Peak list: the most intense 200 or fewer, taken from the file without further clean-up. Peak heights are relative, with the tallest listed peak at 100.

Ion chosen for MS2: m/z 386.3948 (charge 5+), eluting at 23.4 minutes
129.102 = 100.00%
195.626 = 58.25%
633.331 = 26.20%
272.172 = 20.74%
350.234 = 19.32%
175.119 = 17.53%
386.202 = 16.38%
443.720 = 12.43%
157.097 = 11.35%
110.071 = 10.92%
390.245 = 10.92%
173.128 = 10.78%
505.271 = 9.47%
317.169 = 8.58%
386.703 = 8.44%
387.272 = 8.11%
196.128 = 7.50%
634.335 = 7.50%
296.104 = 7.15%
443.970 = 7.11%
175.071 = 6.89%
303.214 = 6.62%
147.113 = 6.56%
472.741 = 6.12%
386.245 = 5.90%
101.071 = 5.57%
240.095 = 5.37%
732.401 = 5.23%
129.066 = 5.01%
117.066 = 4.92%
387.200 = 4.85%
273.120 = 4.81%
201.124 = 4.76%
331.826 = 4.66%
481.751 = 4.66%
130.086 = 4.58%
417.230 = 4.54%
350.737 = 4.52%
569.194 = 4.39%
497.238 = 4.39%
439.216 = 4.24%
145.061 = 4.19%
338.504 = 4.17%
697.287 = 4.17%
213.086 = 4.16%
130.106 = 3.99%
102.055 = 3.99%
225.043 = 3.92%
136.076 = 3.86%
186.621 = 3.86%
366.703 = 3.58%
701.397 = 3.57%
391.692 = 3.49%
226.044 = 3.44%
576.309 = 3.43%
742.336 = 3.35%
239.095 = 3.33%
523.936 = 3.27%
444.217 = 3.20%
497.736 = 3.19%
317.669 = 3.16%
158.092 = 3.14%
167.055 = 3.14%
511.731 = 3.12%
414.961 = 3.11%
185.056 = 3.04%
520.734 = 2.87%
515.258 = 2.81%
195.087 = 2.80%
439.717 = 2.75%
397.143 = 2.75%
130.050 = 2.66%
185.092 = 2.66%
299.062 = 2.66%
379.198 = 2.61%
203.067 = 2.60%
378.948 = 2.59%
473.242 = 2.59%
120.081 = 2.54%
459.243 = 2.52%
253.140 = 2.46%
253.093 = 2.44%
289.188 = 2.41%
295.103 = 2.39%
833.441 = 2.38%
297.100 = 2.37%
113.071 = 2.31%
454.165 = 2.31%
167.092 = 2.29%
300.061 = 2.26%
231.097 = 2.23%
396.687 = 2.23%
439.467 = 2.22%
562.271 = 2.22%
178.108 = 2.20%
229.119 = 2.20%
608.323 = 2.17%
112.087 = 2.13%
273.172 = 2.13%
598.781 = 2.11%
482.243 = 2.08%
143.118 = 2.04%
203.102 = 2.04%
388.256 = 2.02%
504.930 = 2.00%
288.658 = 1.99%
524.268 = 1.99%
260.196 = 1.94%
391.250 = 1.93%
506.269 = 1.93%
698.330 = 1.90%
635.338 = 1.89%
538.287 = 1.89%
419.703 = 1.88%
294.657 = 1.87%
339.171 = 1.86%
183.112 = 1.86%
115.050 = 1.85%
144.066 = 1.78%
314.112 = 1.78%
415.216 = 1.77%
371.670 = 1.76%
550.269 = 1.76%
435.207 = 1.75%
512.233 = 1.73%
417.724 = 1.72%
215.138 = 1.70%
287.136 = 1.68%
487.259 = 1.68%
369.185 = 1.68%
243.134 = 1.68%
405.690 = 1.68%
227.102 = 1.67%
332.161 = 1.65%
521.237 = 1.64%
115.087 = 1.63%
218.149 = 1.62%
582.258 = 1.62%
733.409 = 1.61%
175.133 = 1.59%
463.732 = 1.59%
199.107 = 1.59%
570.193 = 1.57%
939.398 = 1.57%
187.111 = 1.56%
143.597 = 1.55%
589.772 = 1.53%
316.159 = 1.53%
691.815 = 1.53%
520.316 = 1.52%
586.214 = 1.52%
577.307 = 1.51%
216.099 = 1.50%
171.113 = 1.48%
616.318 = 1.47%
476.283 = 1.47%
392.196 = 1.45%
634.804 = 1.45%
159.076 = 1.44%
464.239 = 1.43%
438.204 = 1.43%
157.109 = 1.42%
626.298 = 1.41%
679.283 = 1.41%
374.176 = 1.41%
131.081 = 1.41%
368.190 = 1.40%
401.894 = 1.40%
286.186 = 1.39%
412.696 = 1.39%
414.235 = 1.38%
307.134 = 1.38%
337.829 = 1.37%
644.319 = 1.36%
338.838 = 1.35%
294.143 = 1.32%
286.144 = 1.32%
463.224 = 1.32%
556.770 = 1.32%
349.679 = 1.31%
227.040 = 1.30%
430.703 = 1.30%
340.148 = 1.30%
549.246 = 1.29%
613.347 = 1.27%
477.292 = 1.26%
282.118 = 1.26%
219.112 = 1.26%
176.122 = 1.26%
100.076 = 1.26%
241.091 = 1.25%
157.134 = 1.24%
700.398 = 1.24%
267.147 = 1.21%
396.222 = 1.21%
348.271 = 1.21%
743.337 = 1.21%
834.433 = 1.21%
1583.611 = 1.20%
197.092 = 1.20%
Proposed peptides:
- GVDSGHGDKIETVGADSKR	0.99
Mods: none
Formula: C78H130N26O31
Monoisotopic mass: 1926.9395 Da
Error: -1.0 ppm
Neutral mass: 1926.938 Da
Assigned peaks:
101.07  int. GA-CO
102.06  immonium E
110.07  immonium H
112.09  immonium R-NH3
117.07  int. SG-CO
129.07  int. GA
129.10  a2
130.11  a2 13C
143.60  y2-NH3 2+
145.06  int. SG
157.10  b2
157.11  y1-H2O
158.09  y1-NH3
167.09  int. GH-CO
173.13  int. TV-CO
175.07  int. DS-CO
175.12  y1
176.12  y1 13C
183.11  int. TV-H2O
185.06  int. DS-H2O
186.62  y3-H2O 2+
187.11  y3-NH3 2+
195.09  int. GH
195.63  y3 2+
196.13  y3 2+ 13C
201.12  int. TV
203.07  int. DS
203.10  int. ET-CO
213.09  int. ET-H2O
215.14  int. IE-CO
231.10  int. ET
243.13  int. IE
253.14  y4 2+
282.12  int. SGH
286.19  y2-NH3
288.66  y5 2+
303.21  y2
317.17  y6 2+
317.67  y6 2+ 13C
366.70  y7 2+
390.25  y3
391.25  y3 13C
397.14  int. DSGH
401.89  y11 3+
414.24  int. GDKI
417.23  y8 2+
459.24  y13 3+
472.74  y9-H2O 2+
473.24  y9-H2O 2+ 13C
481.75  y9 2+
487.26  y4-H2O
504.93  y14 3+
505.27  y4
523.94  y15 3+
524.27  y15 3+ 13C
538.29  y10 2+
576.31  y5
577.31  y5 13C
589.77  b12-H2O 2+
598.78  b12 2+
633.33  y6
634.34  y6 13C
635.34  y6 13C2
732.40  y7
733.41  y7 13C
833.44  y8

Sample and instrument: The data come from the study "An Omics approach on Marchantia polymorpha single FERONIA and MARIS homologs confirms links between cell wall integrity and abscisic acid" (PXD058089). The sample is from Marchantia polymorpha. Sample details: run type: fraction series; material: thallus with rhizoids; pooled conditions: Tak-1, Tak-2, Mpfer-1, Mpmri-1; extract: strong cation exchange fractionation; fraction: SCX fraction 8. For digestion, trypsin was used. The mass spectrometer used was Q Exactive Plus, with HCD as the fragmentation method.